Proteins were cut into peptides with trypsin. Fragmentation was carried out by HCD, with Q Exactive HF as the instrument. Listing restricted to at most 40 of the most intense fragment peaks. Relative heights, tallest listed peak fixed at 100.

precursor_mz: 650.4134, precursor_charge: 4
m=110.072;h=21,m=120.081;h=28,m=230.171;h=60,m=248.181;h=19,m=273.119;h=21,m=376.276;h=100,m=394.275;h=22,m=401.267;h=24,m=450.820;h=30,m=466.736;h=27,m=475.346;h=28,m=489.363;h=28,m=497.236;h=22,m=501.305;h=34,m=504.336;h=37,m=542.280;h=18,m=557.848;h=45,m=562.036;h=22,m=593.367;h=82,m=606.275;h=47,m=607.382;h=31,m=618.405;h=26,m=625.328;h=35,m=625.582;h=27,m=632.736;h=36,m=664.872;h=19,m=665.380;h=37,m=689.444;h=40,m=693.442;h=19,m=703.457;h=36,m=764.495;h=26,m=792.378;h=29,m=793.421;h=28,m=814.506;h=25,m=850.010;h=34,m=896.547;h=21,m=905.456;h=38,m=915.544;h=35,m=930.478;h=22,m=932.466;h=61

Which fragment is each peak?
y1 +K[+229.1629]: 376.276
y2 +V: 475.346
y4 +LD: 703.457
y6 +PD: 915.544
y8++ +LK[+229.1629]: 693.442
y11++ +PTD: 850.010
b3++ +[+229.1629]-K[+229.1629]LS: 394.275
b4++ +L: 450.820
b7++ +PTD: 607.382
b9+++ +LK[+229.1629]: 562.036
b11+++ +PD: 632.736
whole tag: 230.171

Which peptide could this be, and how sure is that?
[+229.1629]-K[+229.1629]LSLPTDLK[+229.1629]PDLDVK[+229.1629] - 0.99